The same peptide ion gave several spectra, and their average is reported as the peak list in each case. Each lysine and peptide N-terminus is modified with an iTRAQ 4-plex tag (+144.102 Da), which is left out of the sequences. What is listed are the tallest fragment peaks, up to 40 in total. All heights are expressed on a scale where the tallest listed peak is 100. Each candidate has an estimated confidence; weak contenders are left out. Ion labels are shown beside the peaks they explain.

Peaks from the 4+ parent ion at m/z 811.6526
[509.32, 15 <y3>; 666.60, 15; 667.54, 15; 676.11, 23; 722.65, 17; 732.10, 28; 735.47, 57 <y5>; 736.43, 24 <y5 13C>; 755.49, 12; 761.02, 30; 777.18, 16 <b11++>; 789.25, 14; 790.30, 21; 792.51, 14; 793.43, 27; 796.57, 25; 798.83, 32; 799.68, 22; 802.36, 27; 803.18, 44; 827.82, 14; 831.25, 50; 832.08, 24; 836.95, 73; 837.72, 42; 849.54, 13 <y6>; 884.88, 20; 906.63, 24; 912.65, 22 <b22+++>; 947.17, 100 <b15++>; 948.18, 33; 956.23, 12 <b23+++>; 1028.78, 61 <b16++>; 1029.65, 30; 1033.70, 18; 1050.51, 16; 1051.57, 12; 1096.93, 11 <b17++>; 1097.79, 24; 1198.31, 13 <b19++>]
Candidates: {"RLENFGFIQFRPGGEYHSN[Deamidated]NPEMSK": "65%", "RLENFGFIQFRPGGEYHSNN[Deamidated]PEMSK": "10%", "RLEN[Deamidated]FGFIQFRPGGEYHSNNPEMSK": "5%", "RLENFGFIQ[Deamidated]FRPGGEYHSNNPEMSK": "5%"}
The fragments leave the site open.
Protein: Ferredoxin-dependent glutamate synthase 1, chloroplastic/mitochondrial (GLU1, Q9ZNZ7)
Species: Arabidopsis thaliana

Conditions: The material is from Arabidopsis thaliana. Fragmented by CID. Fragment tolerance: 0.5 m/z.